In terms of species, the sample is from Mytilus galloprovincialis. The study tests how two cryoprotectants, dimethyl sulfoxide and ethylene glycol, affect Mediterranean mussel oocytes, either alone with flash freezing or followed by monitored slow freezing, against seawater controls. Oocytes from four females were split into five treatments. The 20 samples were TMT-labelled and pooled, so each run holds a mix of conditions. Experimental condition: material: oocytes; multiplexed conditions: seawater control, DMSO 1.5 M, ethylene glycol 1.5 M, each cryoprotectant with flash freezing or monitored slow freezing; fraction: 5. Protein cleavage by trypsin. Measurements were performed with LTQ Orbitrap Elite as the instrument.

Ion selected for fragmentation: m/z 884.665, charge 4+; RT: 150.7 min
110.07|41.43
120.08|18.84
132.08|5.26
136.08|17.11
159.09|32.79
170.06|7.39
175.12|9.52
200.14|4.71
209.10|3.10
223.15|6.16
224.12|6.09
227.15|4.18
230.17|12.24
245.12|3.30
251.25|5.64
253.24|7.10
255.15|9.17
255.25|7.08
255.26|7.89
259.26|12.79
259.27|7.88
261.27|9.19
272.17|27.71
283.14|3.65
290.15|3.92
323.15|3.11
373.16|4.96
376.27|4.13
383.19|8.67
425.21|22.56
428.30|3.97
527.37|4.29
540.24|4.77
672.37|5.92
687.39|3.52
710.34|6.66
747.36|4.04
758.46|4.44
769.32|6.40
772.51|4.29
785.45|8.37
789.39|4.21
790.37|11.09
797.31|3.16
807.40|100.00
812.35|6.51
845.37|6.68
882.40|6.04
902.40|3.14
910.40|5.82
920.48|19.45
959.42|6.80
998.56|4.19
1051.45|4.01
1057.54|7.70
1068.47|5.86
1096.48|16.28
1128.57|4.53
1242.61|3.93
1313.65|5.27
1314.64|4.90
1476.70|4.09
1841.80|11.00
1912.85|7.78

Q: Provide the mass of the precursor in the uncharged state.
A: Evaluating 4 × (m/z − 1.00728) gives 3534.631 Da.

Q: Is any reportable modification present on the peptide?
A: The answer is no.

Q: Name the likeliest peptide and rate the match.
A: WIDTDRDGHINGNEFAAFYANAHIPGLDYSR 99%

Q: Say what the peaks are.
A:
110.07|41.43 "immonium H"
120.08|18.84 "immonium F"
132.08|5.26 "?"
136.08|17.11 "immonium Y"
159.09|32.79 "immonium W"
170.06|7.39 "?"
175.12|9.52 "y1"
200.14|4.71 "?"
209.10|3.10 "int AH"
223.15|6.16 "?"
224.12|6.09 "?"
227.15|4.18 "?"
230.17|12.24 "?"
245.12|3.30 "y2-NH3"
251.25|5.64 "?"
253.24|7.10 "?"
255.15|9.17 "?"
255.25|7.08 "?"
255.26|7.89 "?"
259.26|12.79 "?"
259.27|7.88 "?"
261.27|9.19 "?"
272.17|27.71 "a2"
283.14|3.65 "?"
290.15|3.92 "int FAA"
323.15|3.11 "int NAH"
373.16|4.96 "?"
376.27|4.13 "?"
383.19|8.67 "int PGLD"
425.21|22.56 "y3"
428.30|3.97 "?"
527.37|4.29 "?"
540.24|4.77 "y4"
672.37|5.92 "?"
687.39|3.52 "?"
710.34|6.66 "y6"
747.36|4.04 "?"
758.46|4.44 "?"
769.32|6.40 "?"
772.51|4.29 "?"
785.45|8.37 "?"
789.39|4.21 "y7-H2O"
790.37|11.09 "y7-NH3"
797.31|3.16 "?"
807.40|100.00 "y7"
812.35|6.51 "b14++"
845.37|6.68 "?"
882.40|6.04 "?"
902.40|3.14 "b7"
910.40|5.82 "?"
920.48|19.45 "y8"
959.42|6.80 "b8"
998.56|4.19 "?"
1051.45|4.01 "?"
1057.54|7.70 "y9"
1068.47|5.86 "?"
1096.48|16.28 "b9"
1128.57|4.53 "y10"
1242.61|3.93 "y11"
1313.65|5.27 "y12"
1314.64|4.90 "?"
1476.70|4.09 "?"
1841.80|11.00 "b16"
1912.85|7.78 "b17"

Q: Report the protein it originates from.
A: EF-hand domain-containing protein (MGAL_10B011528, A0A8B6BJ02), residues 57 to 87; it is shared, with other genes numbering 1.

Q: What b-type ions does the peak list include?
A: b7, b8, b9, b14, b16 and b17.